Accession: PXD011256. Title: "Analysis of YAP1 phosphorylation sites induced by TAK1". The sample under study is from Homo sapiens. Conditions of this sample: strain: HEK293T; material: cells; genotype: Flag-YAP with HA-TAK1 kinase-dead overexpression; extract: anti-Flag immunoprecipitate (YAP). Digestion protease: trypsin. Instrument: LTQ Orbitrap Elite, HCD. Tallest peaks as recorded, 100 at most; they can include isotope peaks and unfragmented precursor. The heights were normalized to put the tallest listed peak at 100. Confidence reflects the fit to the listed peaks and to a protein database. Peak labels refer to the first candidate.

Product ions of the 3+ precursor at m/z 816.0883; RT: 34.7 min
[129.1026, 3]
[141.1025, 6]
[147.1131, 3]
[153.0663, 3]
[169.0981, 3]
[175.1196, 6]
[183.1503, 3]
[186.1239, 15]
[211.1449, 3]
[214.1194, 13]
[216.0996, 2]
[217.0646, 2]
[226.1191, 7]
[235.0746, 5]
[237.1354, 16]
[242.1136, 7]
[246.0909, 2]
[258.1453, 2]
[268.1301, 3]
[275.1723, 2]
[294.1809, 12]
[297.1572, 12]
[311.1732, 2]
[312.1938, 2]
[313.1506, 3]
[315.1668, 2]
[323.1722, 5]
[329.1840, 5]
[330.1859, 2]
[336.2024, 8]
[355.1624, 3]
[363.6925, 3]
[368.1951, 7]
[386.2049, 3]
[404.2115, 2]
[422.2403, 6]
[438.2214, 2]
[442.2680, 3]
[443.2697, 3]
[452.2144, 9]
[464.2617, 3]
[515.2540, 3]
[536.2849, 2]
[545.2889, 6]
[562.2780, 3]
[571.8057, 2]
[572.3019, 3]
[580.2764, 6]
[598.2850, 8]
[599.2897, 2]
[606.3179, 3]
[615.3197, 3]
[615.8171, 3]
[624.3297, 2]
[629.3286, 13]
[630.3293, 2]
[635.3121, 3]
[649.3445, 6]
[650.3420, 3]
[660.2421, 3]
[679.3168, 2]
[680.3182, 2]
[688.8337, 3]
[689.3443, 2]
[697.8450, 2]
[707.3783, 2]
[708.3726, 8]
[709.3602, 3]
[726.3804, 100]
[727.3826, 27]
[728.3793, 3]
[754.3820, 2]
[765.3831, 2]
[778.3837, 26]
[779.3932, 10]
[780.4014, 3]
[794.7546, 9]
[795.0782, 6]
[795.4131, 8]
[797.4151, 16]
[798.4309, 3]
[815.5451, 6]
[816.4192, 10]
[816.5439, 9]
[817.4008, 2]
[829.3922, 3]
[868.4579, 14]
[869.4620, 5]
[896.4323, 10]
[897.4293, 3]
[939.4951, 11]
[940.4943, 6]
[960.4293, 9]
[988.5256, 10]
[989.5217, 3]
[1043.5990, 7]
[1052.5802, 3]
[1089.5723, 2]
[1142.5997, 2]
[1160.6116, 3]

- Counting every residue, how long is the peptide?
  23 amino acid residues.

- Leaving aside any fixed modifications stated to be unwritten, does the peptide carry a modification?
  Yes. Modification(s): oxidation on M13.

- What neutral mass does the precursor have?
  2445.243 Da, where the mass equals 3 times (m/z − 1.00728).

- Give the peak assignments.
  726.3804 [y6], 727.3826 [y6 M+1], 778.3837 [b7], 797.4151 [y7], 237.1354 [b2], 868.4579 [y8], 629.3286 [y5], 214.1194 [int(AAA)], 294.1809 [int(PLT-H2O)], 939.4951 [y9], 988.5256 [b9], 779.3932 [b7 M+1], 452.2144 [int(PPQE)], 794.7546 [p-CH4SO+++], 708.3726 [y6-H2O], 336.2024 [b3], 226.1191 [int(PQ)], 649.3445 [b6], 545.2889 [b10++], 940.4943 [y9 M+1], 580.2764 [int(PPQEQ)], 141.1025 [int(AP-CO)], 235.0746 [int(SM[Oxidation])], 869.4620 [y8 M+1], 323.1722 [int(PPQ)], 169.0981 [int(AP)], 688.8337 [b13-H2O++], 572.3019 [b11-NH3++], 464.2617 [b4], 147.1131 [y1], 728.3793 [y6 M+2], 129.1026 [y1-H2O], 386.2049 [y3-H2O], 615.8171 [b12-NH3++], 1160.6116 [b11], 780.4014 [b7 M+2], 1052.5802 [y10], 211.1449 [int(PL)], 709.3602 [y6-NH3], 635.3121 [y12-NH3++], 989.5217 [b9 M+1], 183.1503 [int(PL-CO)], 515.2540 [y4-NH3], 615.3197 [b12-H2O++], 650.3420 [b6 M+1], 363.6925 [y6++], 355.1624 [int(QEP)], 536.2849 [b10-H2O++], 404.2115 [y3], 1142.5997 [b11-H2O], 1089.5723 [b10], 571.8057 [b11-H2O++], 754.3820 [b14++], 697.8450 [b13++], 258.1453 [y2-NH3], 217.0646 [int(SM[Oxidation]-H2O)], 315.1668 [y5++], 311.1732 [int(AAAP)], 438.2214 [b8++], 275.1723 [y2], 312.1938 [int(PLT)], 624.3297 [b12++], 630.3293 [y5 M+1]

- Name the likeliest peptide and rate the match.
  - VHVQGQEPLTASM[Oxidation]LAAAPPQEQK: almost certain, 99%

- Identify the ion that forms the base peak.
  The annotation at m/z 726.3804 is y6, which stands for the last 6 residues (PPQEQK), charge 1+.

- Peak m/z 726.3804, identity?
  The peak at m/z 726.3804 is y6: the last 6 residues (PPQEQK), charge 1+.

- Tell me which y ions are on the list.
  y1, y2, y3, y5, y6, y7, y8, y9 and y10.